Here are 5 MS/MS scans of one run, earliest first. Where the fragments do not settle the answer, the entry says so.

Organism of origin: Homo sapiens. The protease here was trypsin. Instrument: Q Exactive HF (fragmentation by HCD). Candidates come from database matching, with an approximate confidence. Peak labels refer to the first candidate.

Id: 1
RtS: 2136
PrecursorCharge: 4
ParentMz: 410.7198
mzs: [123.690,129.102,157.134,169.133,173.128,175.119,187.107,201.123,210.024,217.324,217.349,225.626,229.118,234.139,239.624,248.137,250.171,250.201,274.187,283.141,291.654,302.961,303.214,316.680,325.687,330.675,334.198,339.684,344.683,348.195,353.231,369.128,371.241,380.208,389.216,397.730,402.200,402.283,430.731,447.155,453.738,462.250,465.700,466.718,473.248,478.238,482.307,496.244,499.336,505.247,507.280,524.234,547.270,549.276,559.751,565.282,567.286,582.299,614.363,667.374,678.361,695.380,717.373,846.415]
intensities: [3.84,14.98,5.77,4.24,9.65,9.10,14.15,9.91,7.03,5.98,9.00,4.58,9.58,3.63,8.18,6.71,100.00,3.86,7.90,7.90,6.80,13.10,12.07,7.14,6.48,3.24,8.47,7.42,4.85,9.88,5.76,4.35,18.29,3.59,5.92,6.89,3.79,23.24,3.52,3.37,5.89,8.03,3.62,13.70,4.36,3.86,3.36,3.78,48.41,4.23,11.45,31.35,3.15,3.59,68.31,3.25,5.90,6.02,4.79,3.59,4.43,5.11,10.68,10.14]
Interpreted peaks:
* 303.214 = y(2) +RK
* 402.283 = y(3) +V
* 499.336 = y(4) +P
* 250.171 = y(4)++
* 614.363 = y(5) +D
* 717.373 = y(6) +C
* 846.415 = y(7) +E
* 473.248 = y(8)++ +V
* 248.137 = b(5)++
* 582.299 = b(6) +S
* 291.654 = b(6)++
* 695.380 = b(7) +I
* 348.195 = b(7)++
* 397.730 = b(8)++ +V
* 462.250 = b(9)++ +E
* 129.102 = y(1)-H2O
* 482.307 = y(4)-NH3
* 478.238 = b(5)-NH3
* 239.624 = b(5)-NH3++
* 283.141 = b(6)-NH3++
* 678.361 = b(7)-NH3
* 339.684 = b(7)-NH3++
* 389.216 = b(8)-NH3++
* 453.738 = b(9)-NH3++
* 505.247 = b(10)-NH3++
* 173.128 = internal SI-CO
* 201.123 = internal SI
* 229.118 = internal VE
* 353.231 = internal PVR
* 447.155 = internal VECD
Potential peptides:
1. KASAHSIVECDPVRK, 99%
Modified residues: none | Bonds covered: 9 of 14

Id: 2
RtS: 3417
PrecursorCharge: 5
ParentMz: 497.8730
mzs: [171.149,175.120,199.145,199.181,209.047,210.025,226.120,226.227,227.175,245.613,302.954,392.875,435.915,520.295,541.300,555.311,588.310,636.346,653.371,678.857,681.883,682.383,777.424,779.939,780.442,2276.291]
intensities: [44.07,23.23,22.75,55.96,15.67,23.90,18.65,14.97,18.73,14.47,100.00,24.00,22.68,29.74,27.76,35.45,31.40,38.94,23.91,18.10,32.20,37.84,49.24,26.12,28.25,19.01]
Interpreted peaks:
* 175.120 = y(1) +R
* 636.346 = y(5)
* 588.310 = y(10)++
* 227.175 = b(2) +LI
* 541.300 = b(6)
* 199.181 = a(2)
Potential peptides:
1. LIGDAAKNQVALNPQNTVFDAKR with an M+2 precursor, 45%
2. LIGDAAKN[+0.9840]QVALNPQNTVFDAKR with an M+1 precursor, 5%
3. LIGDAAKNQVALN[+0.9840]PQNTVFDAKR with an M+1 precursor, 5%

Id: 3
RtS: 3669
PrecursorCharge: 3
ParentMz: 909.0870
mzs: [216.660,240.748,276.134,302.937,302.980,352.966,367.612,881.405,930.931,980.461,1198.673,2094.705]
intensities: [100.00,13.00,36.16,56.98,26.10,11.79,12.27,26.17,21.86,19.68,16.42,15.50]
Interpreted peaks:
* 881.405 = y(14)++
* 930.931 = y(15)++ +V
* 980.461 = y(16)++ +V
* 276.134 = b(2) +FQ
Potential peptides:
1. FQMTQEVVC[+57.0215]DEC[+57.0215]PNVKLVNEER with an M+1 precursor, 60%

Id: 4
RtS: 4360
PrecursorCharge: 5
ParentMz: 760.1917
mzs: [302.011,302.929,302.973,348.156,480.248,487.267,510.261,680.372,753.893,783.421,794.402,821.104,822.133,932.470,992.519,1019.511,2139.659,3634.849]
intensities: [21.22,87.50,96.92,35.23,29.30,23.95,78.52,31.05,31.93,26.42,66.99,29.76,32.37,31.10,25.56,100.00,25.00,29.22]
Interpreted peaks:
* 480.248 = y(4)
* 680.372 = y(6) +TV
* 794.402 = y(7) +N
* 1019.511 = y(9) +PQ
* 510.261 = y(9)++
* 348.156 = internal PSY
Potential peptides:
1. TTPSYVAFTDTERLIGDAAKNQVALNPQNTVFDAK with an M+1 precursor, 55%

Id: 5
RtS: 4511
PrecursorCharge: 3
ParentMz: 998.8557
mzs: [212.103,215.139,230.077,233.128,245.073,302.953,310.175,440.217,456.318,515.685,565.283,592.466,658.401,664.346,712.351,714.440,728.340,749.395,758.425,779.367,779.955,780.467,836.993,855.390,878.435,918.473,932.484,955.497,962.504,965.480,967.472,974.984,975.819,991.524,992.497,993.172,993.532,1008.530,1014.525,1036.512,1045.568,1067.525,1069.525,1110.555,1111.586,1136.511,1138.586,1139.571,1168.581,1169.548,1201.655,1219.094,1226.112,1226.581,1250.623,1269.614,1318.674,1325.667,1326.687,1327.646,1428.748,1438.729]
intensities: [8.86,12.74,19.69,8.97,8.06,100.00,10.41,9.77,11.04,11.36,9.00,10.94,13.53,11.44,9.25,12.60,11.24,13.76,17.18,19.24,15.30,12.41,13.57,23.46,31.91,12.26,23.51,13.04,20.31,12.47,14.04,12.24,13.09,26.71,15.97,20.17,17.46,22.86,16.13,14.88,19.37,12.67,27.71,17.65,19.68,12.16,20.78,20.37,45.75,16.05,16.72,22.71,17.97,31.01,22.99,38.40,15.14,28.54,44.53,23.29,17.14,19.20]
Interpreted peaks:
* 967.472 = y(9)
* 1139.571 = y(11) +AT
* 1226.581 = y(12) +S
* 1325.667 = y(13) +V
* 1438.729 = y(14) +L
* 1069.525 = y(20)++
* 1168.581 = y(22)++ +PT
* 1219.094 = y(23)++ +T
* 1269.614 = y(24)++ +T
* 215.139 = b(2) +TL
* 456.318 = b(4) +KL
* 658.401 = b(6) +TT
* 1250.623 = b(24)-H2O++
* 992.497 = precursor-H2O+++
Potential peptides:
1. TLKLTTPTYGDLNHLVSATM[+15.9949]SGVTTSLR with an M+1 precursor, 90%
Modified residues: oxidation on M20 | Bonds covered: 10 of 27